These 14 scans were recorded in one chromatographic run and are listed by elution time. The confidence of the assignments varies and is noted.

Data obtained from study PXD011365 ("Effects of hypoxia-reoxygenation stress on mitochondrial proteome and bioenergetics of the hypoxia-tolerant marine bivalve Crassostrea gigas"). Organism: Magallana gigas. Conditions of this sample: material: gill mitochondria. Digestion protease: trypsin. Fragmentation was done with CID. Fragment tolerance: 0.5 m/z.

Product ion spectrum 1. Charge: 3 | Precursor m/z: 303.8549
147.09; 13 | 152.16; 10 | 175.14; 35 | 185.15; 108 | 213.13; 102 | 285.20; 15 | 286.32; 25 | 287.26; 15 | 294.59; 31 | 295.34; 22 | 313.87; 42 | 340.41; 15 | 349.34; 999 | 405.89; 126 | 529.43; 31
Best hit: VIAPPERK - 99%
Formula: C41H72N12O11; Calculated monoisotopic mass: 908.5444 Da; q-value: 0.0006; Measured neutral mass: 908.543 Da; Residues whose order the peaks leave open: P5-K8
Peak assignments:
147.09; 13 [?] | 152.16; 10 [?] | 175.14; 35 [?] | 185.15; 108 [a(2)] | 213.13; 102 [b(2)] | 285.20; 15 [?] | 286.32; 25 [y(2)-NH3] | 287.26; 15 [?] | 294.59; 31 [?] | 295.34; 22 [?] | 313.87; 42 [y(5)++] | 340.41; 15 [?] | 349.34; 999 [y(6)++] | 405.89; 126 [y(7)++] | 529.43; 31 [y(4)]

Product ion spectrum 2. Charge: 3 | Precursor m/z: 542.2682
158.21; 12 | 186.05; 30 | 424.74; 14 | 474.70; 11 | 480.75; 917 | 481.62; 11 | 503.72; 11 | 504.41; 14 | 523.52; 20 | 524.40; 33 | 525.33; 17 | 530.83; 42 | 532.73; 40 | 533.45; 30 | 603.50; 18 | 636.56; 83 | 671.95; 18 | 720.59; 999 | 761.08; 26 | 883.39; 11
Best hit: NAPAPADSTDSTPKPR - 60%
Measured neutral mass: 1623.783 Da
Peak assignments:
158.21; 12 [?] | 186.05; 30 [b(2)] | 424.74; 14 [?] | 474.70; 11 [?] | 480.75; 917 [y(14)+++] | 481.62; 11 [?] | 503.72; 11 [?] | 504.41; 14 [?] | 523.52; 20 [?] | 524.40; 33 [?] | 525.33; 17 [?] | 530.83; 42 [?] | 532.73; 40 [?] | 533.45; 30 [?] | 603.50; 18 [?] | 636.56; 83 [y(12)++] | 671.95; 18 [?] | 720.59; 999 [y(14)++] | 761.08; 26 [?] | 883.39; 11 [?]

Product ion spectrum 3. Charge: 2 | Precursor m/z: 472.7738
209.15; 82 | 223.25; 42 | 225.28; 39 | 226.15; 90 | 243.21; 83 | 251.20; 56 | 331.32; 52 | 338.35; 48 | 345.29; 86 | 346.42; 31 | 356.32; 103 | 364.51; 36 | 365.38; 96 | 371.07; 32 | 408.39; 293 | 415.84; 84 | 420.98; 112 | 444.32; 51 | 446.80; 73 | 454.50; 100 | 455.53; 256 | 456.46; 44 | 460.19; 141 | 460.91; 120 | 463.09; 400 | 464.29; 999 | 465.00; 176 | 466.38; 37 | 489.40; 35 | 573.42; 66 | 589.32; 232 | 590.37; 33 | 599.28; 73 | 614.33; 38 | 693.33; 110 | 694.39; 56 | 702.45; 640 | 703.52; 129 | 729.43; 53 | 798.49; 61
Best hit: NKLEELAK - 99%
Formula: C41H73N11O14; Calculated monoisotopic mass: 943.5338 Da; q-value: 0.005; Measured neutral mass: 943.533 Da; Residues whose order the peaks leave open: L6-A7
Peak assignments:
209.15; 82 [?] | 223.25; 42 [?] | 225.28; 39 [b(2)-H2O] | 226.15; 90 [b(2)-NH3] | 243.21; 83 [b(2)] | 251.20; 56 [?] | 331.32; 52 [y(3)] | 338.35; 48 [b(3)-H2O] | 345.29; 86 [?] | 346.42; 31 [?] | 356.32; 103 [b(3)] | 364.51; 36 [?] | 365.38; 96 [?] | 371.07; 32 [?] | 408.39; 293 [?] | 415.84; 84 [y(7)++] | 420.98; 112 [?] | 444.32; 51 [?] | 446.80; 73 [?] | 454.50; 100 [?] | 455.53; 256 [?] | 456.46; 44 [?] | 460.19; 141 [y(4)] | 460.91; 120 [?] | 463.09; 400 [?] | 464.29; 999 [?] | 465.00; 176 [?] | 466.38; 37 [?] | 489.40; 35 [?] | 573.42; 66 [?] | 589.32; 232 [y(5)] | 590.37; 33 [y(5) 13C] | 599.28; 73 [?] | 614.33; 38 [b(5)] | 693.33; 110 [?] | 694.39; 56 [?] | 702.45; 640 [y(6)] | 703.52; 129 [y(6) 13C] | 729.43; 53 [?] | 798.49; 61 [b(7)]

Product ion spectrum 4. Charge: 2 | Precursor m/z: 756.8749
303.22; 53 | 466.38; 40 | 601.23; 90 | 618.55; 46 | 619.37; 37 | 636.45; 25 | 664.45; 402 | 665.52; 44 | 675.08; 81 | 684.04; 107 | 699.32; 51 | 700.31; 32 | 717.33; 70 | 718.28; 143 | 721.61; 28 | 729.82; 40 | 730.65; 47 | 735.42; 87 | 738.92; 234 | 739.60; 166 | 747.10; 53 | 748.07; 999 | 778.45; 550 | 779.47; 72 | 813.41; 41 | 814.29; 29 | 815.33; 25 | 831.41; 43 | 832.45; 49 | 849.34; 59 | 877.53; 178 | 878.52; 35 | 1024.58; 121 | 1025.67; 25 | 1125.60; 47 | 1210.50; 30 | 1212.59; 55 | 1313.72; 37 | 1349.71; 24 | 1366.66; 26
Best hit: QATSTFVNPTYRQ - 99%
Formula: C66H101N19O22; Calculated monoisotopic mass: 1511.7369 Da; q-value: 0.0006; Measured neutral mass: 1511.735 Da; Residues whose order the peaks leave open: Q1-A2, P9-T10, R12-Q13
Peak assignments:
303.22; 53 [y(2)] | 466.38; 40 [y(3)] | 601.23; 90 [?] | 618.55; 46 [?] | 619.37; 37 [?] | 636.45; 25 [b(6)] | 664.45; 402 [y(5)] | 665.52; 44 [y(5) 13C] | 675.08; 81 [b(12)-H2O++] | 684.04; 107 [b(12)++ or y(12)-H2O++] | 699.32; 51 [?] | 700.31; 32 [?] | 717.33; 70 [b(7)-H2O] | 718.28; 143 [b(7)-NH3] | 721.61; 28 [?] | 729.82; 40 [?] | 730.65; 47 [?] | 735.42; 87 [b(7)] | 738.92; 234 [?] | 739.60; 166 [?] | 747.10; 53 [?] | 748.07; 999 [parent-H2O++] | 778.45; 550 [y(6)] | 779.47; 72 [y(6) 13C] | 813.41; 41 [?] | 814.29; 29 [?] | 815.33; 25 [?] | 831.41; 43 [b(8)-H2O] | 832.45; 49 [b(8)-NH3] | 849.34; 59 [b(8)] | 877.53; 178 [y(7)] | 878.52; 35 [y(7) 13C] | 1024.58; 121 [y(8)] | 1025.67; 25 [y(8) 13C] | 1125.60; 47 [y(9)] | 1210.50; 30 [b(11)] | 1212.59; 55 [y(10)] | 1313.72; 37 [y(11)] | 1349.71; 24 [b(12)-NH3] | 1366.66; 26 [?]

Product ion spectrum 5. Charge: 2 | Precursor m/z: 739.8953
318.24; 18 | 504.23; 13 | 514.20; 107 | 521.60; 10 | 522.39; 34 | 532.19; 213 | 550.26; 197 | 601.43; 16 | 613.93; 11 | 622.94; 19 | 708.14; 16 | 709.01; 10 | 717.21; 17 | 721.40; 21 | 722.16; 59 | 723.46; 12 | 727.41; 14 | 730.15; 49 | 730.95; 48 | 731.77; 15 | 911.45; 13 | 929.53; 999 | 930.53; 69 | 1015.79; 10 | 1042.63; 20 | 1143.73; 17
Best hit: YATTIPTSINAQAK - 90%
Formula: C65H107N17O22; Calculated monoisotopic mass: 1477.7777 Da; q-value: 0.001; Measured neutral mass: 1477.776 Da; Residues whose order the peaks leave open: Y1-I5, P6-K14
Peak assignments:
318.24; 18 [?] | 504.23; 13 [?] | 514.20; 107 [y(5)-NH3] | 521.60; 10 [?] | 522.39; 34 [a(5)] | 532.19; 213 [b(5)-H2O] | 550.26; 197 [b(5)] | 601.43; 16 [?] | 613.93; 11 [?] | 622.94; 19 [?] | 708.14; 16 [?] | 709.01; 10 [?] | 717.21; 17 [?] | 721.40; 21 [?] | 722.16; 59 [?] | 723.46; 12 [?] | 727.41; 14 [?] | 730.15; 49 [?] | 730.95; 48 [?] | 731.77; 15 [?] | 911.45; 13 [?] | 929.53; 999 [y(9)] | 930.53; 69 [?] | 1015.79; 10 [?] | 1042.63; 20 [?] | 1143.73; 17 [?]

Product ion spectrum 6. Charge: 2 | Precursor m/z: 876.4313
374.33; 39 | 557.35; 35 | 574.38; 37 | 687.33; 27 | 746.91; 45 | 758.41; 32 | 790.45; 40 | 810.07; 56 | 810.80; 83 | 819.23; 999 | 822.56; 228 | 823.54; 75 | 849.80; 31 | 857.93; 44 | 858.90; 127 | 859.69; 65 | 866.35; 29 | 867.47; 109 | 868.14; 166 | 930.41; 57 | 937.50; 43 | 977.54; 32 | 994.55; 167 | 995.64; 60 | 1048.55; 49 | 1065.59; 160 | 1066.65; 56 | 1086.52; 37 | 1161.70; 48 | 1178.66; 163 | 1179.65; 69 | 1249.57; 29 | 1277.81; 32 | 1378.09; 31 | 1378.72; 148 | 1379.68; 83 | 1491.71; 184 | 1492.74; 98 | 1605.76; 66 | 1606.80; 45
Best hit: DGSTNVLAGDRYEINK - 99%
Formula: C73H118N22O28; Calculated monoisotopic mass: 1750.8486 Da; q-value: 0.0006; Measured neutral mass: 1750.848 Da; Residues whose order the peaks leave open: S3-N5
Peak assignments:
374.33; 39 [y(3)] | 557.35; 35 [b(6)-NH3] | 574.38; 37 [b(6)] | 687.33; 27 [b(7)] | 746.91; 45 [?] | 758.41; 32 [b(8)] | 790.45; 40 [y(14)++] | 810.07; 56 [y(15)-H2O++] | 810.80; 83 [?] | 819.23; 999 [y(15)++] | 822.56; 228 [y(6)] | 823.54; 75 [y(6) 13C] | 849.80; 31 [?] | 857.93; 44 [?] | 858.90; 127 [?] | 859.69; 65 [?] | 866.35; 29 [?] | 867.47; 109 [parent-H2O++] | 868.14; 166 [?] | 930.41; 57 [b(10)] | 937.50; 43 [y(7)] | 977.54; 32 [y(8)-NH3] | 994.55; 167 [y(8)] | 995.64; 60 [y(8) 13C] | 1048.55; 49 [y(9)-NH3] | 1065.59; 160 [y(9)] | 1066.65; 56 [y(9) 13C] | 1086.52; 37 [b(11)] | 1161.70; 48 [y(10)-NH3] | 1178.66; 163 [y(10)] | 1179.65; 69 [y(10) 13C] | 1249.57; 29 [b(12)] | 1277.81; 32 [y(11)] | 1378.09; 31 [?] | 1378.72; 148 [b(13)] | 1379.68; 83 [b(13) 13C] | 1491.71; 184 [b(14)] | 1492.74; 98 [?] | 1605.76; 66 [b(15)] | 1606.80; 45 [b(15) 13C]

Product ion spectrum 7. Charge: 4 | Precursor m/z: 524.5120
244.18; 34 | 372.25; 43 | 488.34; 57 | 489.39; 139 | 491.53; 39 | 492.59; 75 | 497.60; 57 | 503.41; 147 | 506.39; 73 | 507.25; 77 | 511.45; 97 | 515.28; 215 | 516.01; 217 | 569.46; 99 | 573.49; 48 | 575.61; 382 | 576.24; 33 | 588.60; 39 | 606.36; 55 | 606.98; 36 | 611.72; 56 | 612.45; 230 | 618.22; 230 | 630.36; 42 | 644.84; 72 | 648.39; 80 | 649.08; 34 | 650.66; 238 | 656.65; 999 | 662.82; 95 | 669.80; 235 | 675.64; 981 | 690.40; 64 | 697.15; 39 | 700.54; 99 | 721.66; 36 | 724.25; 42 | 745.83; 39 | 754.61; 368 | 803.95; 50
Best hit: AGDQGNAWHRGEIDVGTIAK - 99%
Formula: C89H139N29O30; Calculated monoisotopic mass: 2094.0243 Da; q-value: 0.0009; Protein: Metalloendopeptidase (CGI_10025876, K1QWK6); Residues: 640-659; Organism: Magallana gigas; Measured neutral mass: 2094.019 Da; Residues whose order the peaks leave open: G5-W8, H9-D14, G16-K20
Peak assignments:
244.18; 34 [b(3)] | 372.25; 43 [b(4)] | 488.34; 57 [?] | 489.39; 139 [y(5)] | 491.53; 39 [?] | 492.59; 75 [?] | 497.60; 57 [?] | 503.41; 147 [b(14)+++] | 506.39; 73 [?] | 507.25; 77 [?] | 511.45; 97 [?] | 515.28; 215 [a(6)] | 516.01; 217 [?] | 569.46; 99 [?] | 573.49; 48 [?] | 575.61; 382 [y(16)+++ or b(11)++] | 576.24; 33 [?] | 588.60; 39 [?] | 606.36; 55 [?] | 606.98; 36 [?] | 611.72; 56 [?] | 612.45; 230 [?] | 618.22; 230 [y(17)+++] | 630.36; 42 [?] | 644.84; 72 [?] | 648.39; 80 [y(12)++] | 649.08; 34 [?] | 650.66; 238 [?] | 656.65; 999 [y(18)+++] | 662.82; 95 [?] | 669.80; 235 [?] | 675.64; 981 [y(19)+++] | 690.40; 64 [?] | 697.15; 39 [?] | 700.54; 99 [?] | 721.66; 36 [?] | 724.25; 42 [?] | 745.83; 39 [?] | 754.61; 368 [b(14)++] | 803.95; 50 [b(15)++]

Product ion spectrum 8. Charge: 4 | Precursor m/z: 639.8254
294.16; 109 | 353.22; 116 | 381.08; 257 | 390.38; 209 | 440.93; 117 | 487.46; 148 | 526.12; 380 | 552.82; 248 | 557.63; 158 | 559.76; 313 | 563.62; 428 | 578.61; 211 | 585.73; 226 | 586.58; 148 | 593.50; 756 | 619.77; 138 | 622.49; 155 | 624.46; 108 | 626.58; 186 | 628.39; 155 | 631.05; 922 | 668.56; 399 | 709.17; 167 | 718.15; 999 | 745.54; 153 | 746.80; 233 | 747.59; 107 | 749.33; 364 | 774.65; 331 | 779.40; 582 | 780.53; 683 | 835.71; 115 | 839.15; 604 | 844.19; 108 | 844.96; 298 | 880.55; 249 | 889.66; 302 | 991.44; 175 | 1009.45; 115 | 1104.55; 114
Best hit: VTVTHKDGTADPIVIETPDSGEFK - 90%
Formula: C112H178N28O40; Calculated monoisotopic mass: 2555.2755 Da; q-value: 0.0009; Measured neutral mass: 2555.272 Da; Residues whose order the peaks leave open: V1-D11, P12-I13, P18-E22, F23-K24
Peak assignments:
294.16; 109 [y(2)] | 353.22; 116 [?] | 381.08; 257 [?] | 390.38; 209 [y(7)++] | 440.93; 117 [y(8)++] | 487.46; 148 [?] | 526.12; 380 [?] | 552.82; 248 [?] | 557.63; 158 [?] | 559.76; 313 [b(16)+++] | 563.62; 428 [b(11)++] | 578.61; 211 [?] | 585.73; 226 [?] | 586.58; 148 [?] | 593.50; 756 [b(17)+++] | 619.77; 138 [?] | 622.49; 155 [?] | 624.46; 108 [?] | 626.58; 186 [?] | 628.39; 155 [?] | 631.05; 922 [?] | 668.56; 399 [b(13)++] | 709.17; 167 [b(14)-H2O++] | 718.15; 999 [b(14)++] | 745.54; 153 [?] | 746.80; 233 [?] | 747.59; 107 [?] | 749.33; 364 [?] | 774.65; 331 [b(15)++] | 779.40; 582 [y(7)] | 780.53; 683 [?] | 835.71; 115 [?] | 839.15; 604 [b(16)++] | 844.19; 108 [?] | 844.96; 298 [?] | 880.55; 249 [y(8) or b(17)-H2O++] | 889.66; 302 [b(17)++] | 991.44; 175 [y(9)-H2O] | 1009.45; 115 [y(9)] | 1104.55; 114 [y(10)-H2O]

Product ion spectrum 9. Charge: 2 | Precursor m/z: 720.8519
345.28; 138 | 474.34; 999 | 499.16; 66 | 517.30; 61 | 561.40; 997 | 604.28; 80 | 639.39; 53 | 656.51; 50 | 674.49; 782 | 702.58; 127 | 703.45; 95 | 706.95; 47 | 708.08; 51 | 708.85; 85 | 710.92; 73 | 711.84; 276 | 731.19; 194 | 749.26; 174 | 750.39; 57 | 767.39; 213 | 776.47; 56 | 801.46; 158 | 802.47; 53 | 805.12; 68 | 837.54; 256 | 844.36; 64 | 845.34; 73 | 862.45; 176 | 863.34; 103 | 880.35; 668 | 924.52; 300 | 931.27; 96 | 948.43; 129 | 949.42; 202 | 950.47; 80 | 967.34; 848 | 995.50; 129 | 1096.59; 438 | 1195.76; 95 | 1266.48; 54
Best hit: NMVTASYISPAMR - 99%
Formula: C61H101N17O19S2; Calculated monoisotopic mass: 1439.6901 Da; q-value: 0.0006; Measured neutral mass: 1439.689 Da; Residues whose order the peaks leave open: N1-M2, P10-M12
Peak assignments:
345.28; 138 [b(3)] | 474.34; 999 [y(4)] | 499.16; 66 [b(5)-H2O] | 517.30; 61 [b(5)] | 561.40; 997 [y(5)] | 604.28; 80 [b(6)] | 639.39; 53 [?] | 656.51; 50 [y(6)-H2O] | 674.49; 782 [y(6)] | 702.58; 127 [?] | 703.45; 95 [?] | 706.95; 47 [?] | 708.08; 51 [?] | 708.85; 85 [?] | 710.92; 73 [?] | 711.84; 276 [parent-H2O++] | 731.19; 194 [?] | 749.26; 174 [b(7)-H2O] | 750.39; 57 [?] | 767.39; 213 [b(7)] | 776.47; 56 [?] | 801.46; 158 [?] | 802.47; 53 [?] | 805.12; 68 [?] | 837.54; 256 [y(7)] | 844.36; 64 [?] | 845.34; 73 [?] | 862.45; 176 [b(8)-H2O] | 863.34; 103 [b(8)-H2O 13C] | 880.35; 668 [b(8)] | 924.52; 300 [y(8)] | 931.27; 96 [?] | 948.43; 129 [?] | 949.42; 202 [b(9)-H2O] | 950.47; 80 [?] | 967.34; 848 [b(9)] | 995.50; 129 [y(9)] | 1096.59; 438 [y(10)] | 1195.76; 95 [y(11)] | 1266.48; 54 [b(12)]

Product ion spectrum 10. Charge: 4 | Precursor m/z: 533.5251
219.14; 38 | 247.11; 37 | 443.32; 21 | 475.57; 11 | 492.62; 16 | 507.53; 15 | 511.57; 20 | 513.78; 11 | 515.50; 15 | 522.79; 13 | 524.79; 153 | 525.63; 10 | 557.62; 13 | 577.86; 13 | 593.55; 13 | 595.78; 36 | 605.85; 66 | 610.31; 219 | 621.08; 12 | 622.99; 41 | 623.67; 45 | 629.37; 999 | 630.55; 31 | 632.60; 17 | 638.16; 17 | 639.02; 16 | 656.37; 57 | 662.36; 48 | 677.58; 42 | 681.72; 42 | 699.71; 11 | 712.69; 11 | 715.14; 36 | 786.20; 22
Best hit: FVTNVFATDKDKGDYGVVR - 90%
Formula: C96H147N25O30; Calculated monoisotopic mass: 2130.0746 Da; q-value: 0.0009; Measured neutral mass: 2130.071 Da; Residues whose order the peaks leave open: F1-V2, T3-V5, F6-R19
Peak assignments:
219.14; 38 [a(2)] | 247.11; 37 [b(2)] | 443.32; 21 [?] | 475.57; 11 [?] | 492.62; 16 [?] | 507.53; 15 [?] | 511.57; 20 [?] | 513.78; 11 [?] | 515.50; 15 [?] | 522.79; 13 [?] | 524.79; 153 [?] | 525.63; 10 [?] | 557.62; 13 [?] | 577.86; 13 [?] | 593.55; 13 [?] | 595.78; 36 [?] | 605.85; 66 [?] | 610.31; 219 [?] | 621.08; 12 [?] | 622.99; 41 [?] | 623.67; 45 [?] | 629.37; 999 [y(17)+++] | 630.55; 31 [?] | 632.60; 17 [?] | 638.16; 17 [?] | 639.02; 16 [?] | 656.37; 57 [?] | 662.36; 48 [?] | 677.58; 42 [?] | 681.72; 42 [?] | 699.71; 11 [?] | 712.69; 11 [?] | 715.14; 36 [?] | 786.20; 22 [y(14)++]

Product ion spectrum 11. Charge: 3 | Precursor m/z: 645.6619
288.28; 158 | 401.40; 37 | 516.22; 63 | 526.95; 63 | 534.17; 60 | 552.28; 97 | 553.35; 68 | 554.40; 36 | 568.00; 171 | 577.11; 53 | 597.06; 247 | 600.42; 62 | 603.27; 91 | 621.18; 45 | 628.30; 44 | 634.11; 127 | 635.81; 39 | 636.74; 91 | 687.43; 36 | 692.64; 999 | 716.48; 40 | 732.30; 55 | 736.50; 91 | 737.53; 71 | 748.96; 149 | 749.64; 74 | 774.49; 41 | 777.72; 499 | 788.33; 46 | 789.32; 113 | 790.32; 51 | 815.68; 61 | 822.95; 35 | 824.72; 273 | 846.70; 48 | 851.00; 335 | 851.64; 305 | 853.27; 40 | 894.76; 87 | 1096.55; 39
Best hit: FSFGISPTHGPQLYDIR - 99%
Formula: C90H131N23O25; Calculated monoisotopic mass: 1933.9686 Da; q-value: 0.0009; Measured neutral mass: 1933.964 Da; Residues whose order the peaks leave open: S6-P7, T8-G10, P11-D15, I16-R17
Peak assignments:
288.28; 158 [y(2)] | 401.40; 37 [?] | 516.22; 63 [b(10)++] | 526.95; 63 [?] | 534.17; 60 [?] | 552.28; 97 [b(5)] | 553.35; 68 [?] | 554.40; 36 [?] | 568.00; 171 [y(15)+++] | 577.11; 53 [?] | 597.06; 247 [y(16)+++] | 600.42; 62 [y(10)++] | 603.27; 91 [?] | 621.18; 45 [?] | 628.30; 44 [?] | 634.11; 127 [?] | 635.81; 39 [?] | 636.74; 91 [?] | 687.43; 36 [?] | 692.64; 999 [y(12)++] | 716.48; 40 [?] | 732.30; 55 [?] | 736.50; 91 [b(7)] | 737.53; 71 [?] | 748.96; 149 [y(13)++] | 749.64; 74 [?] | 774.49; 41 [?] | 777.72; 499 [y(14)++] | 788.33; 46 [?] | 789.32; 113 [?] | 790.32; 51 [?] | 815.68; 61 [?] | 822.95; 35 [?] | 824.72; 273 [b(15)++] | 846.70; 48 [?] | 851.00; 335 [y(15)++] | 851.64; 305 [?] | 853.27; 40 [?] | 894.76; 87 [y(16)++] | 1096.55; 39 [?]

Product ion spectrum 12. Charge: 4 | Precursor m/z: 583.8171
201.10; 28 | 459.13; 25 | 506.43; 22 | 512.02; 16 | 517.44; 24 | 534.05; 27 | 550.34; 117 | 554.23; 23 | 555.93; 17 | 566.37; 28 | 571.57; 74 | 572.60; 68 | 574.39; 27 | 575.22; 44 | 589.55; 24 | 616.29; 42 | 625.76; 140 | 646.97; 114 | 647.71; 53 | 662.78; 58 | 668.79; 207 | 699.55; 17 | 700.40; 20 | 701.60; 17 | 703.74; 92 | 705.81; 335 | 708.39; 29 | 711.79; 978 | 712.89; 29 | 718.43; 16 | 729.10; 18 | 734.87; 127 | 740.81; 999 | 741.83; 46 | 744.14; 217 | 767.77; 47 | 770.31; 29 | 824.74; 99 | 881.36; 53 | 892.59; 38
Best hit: ISEEIINQIDAEKIREYLR - 99%
Formula: C102H170N28O34; Calculated monoisotopic mass: 2331.2434 Da; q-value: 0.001; Measured neutral mass: 2331.239 Da; Residues whose order the peaks leave open: A11-R19
Peak assignments:
201.10; 28 [b(2)] | 459.13; 25 [b(4)] | 506.43; 22 [?] | 512.02; 16 [?] | 517.44; 24 [?] | 534.05; 27 [?] | 550.34; 117 [y(13)+++] | 554.23; 23 [?] | 555.93; 17 [?] | 566.37; 28 [?] | 571.57; 74 [?] | 572.60; 68 [?] | 574.39; 27 [?] | 575.22; 44 [?] | 589.55; 24 [y(9)++] | 616.29; 42 [?] | 625.76; 140 [y(15)+++] | 646.97; 114 [y(10)++] | 647.71; 53 [?] | 662.78; 58 [?] | 668.79; 207 [y(16)+++] | 699.55; 17 [?] | 700.40; 20 [?] | 701.60; 17 [?] | 703.74; 92 [y(11)++] | 705.81; 335 [?] | 708.39; 29 [?] | 711.79; 978 [y(17)+++] | 712.89; 29 [?] | 718.43; 16 [?] | 729.10; 18 [?] | 734.87; 127 [y(18)-NH3+++ or y(18)-H2O+++] | 740.81; 999 [y(18)+++] | 741.83; 46 [?] | 744.14; 217 [?] | 767.77; 47 [y(12)++] | 770.31; 29 [?] | 824.74; 99 [y(13)++] | 881.36; 53 [?] | 892.59; 38 [?]

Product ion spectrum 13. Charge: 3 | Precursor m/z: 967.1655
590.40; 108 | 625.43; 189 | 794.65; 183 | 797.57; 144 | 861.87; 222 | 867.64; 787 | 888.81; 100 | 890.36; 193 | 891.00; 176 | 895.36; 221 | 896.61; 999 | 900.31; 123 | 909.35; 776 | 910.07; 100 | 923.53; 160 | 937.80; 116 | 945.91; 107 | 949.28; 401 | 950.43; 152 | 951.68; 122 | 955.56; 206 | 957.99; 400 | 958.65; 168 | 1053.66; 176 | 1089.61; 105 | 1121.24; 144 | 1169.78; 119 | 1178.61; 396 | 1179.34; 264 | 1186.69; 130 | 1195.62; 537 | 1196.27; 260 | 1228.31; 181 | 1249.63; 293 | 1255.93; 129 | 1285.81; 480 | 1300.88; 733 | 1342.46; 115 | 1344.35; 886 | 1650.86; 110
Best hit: VISPLPDIFKPEEANPTQEGFTVNTR - 90%
Formula: C130H203N33O42; Calculated monoisotopic mass: 2898.4763 Da; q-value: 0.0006; Measured neutral mass: 2898.475 Da; Residues whose order the peaks leave open: V1-I2, P4-L5, P6-D7, I8-K10, P11-N15, P16-Q18, G20-F21, T22-V23, N24-R26
Peak assignments:
590.40; 108 [y(5)] | 625.43; 189 [y(11)++] | 794.65; 183 [y(7)] | 797.57; 144 [y(21)+++] | 861.87; 222 [?] | 867.64; 787 [y(23)+++] | 888.81; 100 [?] | 890.36; 193 [?] | 891.00; 176 [?] | 895.36; 221 [y(16)++] | 896.61; 999 [y(24)+++] | 900.31; 123 [?] | 909.35; 776 [?] | 910.07; 100 [?] | 923.53; 160 [y(8)] | 937.80; 116 [?] | 945.91; 107 [?] | 949.28; 401 [?] | 950.43; 152 [?] | 951.68; 122 [?] | 955.56; 206 [?] | 957.99; 400 [?] | 958.65; 168 [?] | 1053.66; 176 [b(19)++] | 1089.61; 105 [y(19)++] | 1121.24; 144 [?] | 1169.78; 119 [?] | 1178.61; 396 [?] | 1179.34; 264 [?] | 1186.69; 130 [y(21)-H2O++] | 1195.62; 537 [y(21)++] | 1196.27; 260 [?] | 1228.31; 181 [?] | 1249.63; 293 [y(11)] | 1255.93; 129 [b(23)++] | 1285.81; 480 [?] | 1300.88; 733 [y(23)++] | 1342.46; 115 [?] | 1344.35; 886 [y(24)++] | 1650.86; 110 [b(15)]

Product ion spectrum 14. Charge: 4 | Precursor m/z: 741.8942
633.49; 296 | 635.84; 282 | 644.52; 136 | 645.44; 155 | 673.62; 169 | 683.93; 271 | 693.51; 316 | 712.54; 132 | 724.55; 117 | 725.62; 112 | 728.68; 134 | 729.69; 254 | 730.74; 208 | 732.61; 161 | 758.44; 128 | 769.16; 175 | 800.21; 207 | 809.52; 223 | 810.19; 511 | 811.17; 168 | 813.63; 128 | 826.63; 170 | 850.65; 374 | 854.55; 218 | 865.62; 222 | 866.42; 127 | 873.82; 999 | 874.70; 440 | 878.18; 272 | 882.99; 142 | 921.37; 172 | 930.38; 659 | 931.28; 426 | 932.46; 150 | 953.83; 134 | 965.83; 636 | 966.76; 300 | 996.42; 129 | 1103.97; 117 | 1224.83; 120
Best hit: LQVEHTVTEEVTGIDLVQSQIQIAEGK - 90%
Formula: C128H214N34O46; Calculated monoisotopic mass: 2963.5451 Da; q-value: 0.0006; Measured neutral mass: 2963.548 Da; Residues whose order the peaks leave open: L1-V11, V17-Q18, S19-Q20, I23-K27
Peak assignments:
633.49; 296 [b(11)++] | 635.84; 282 [?] | 644.52; 136 [?] | 645.44; 155 [y(6)] | 673.62; 169 [?] | 683.93; 271 [b(12)++] | 693.51; 316 [?] | 712.54; 132 [b(13)++] | 724.55; 117 [?] | 725.62; 112 [?] | 728.68; 134 [?] | 729.69; 254 [?] | 730.74; 208 [?] | 732.61; 161 [?] | 758.44; 128 [y(7)] | 769.16; 175 [b(14)++] | 800.21; 207 [y(15)++] | 809.52; 223 [?] | 810.19; 511 [?] | 811.17; 168 [?] | 813.63; 128 [?] | 826.63; 170 [b(15)++] | 850.65; 374 [y(16)++] | 854.55; 218 [?] | 865.62; 222 [?] | 866.42; 127 [?] | 873.82; 999 [?] | 874.70; 440 [?] | 878.18; 272 [?] | 882.99; 142 [b(16)++] | 921.37; 172 [?] | 930.38; 659 [?] | 931.28; 426 [?] | 932.46; 150 [?] | 953.83; 134 [?] | 965.83; 636 [?] | 966.76; 300 [?] | 996.42; 129 [b(18)++] | 1103.97; 117 [b(20)++] | 1224.83; 120 [b(22)++]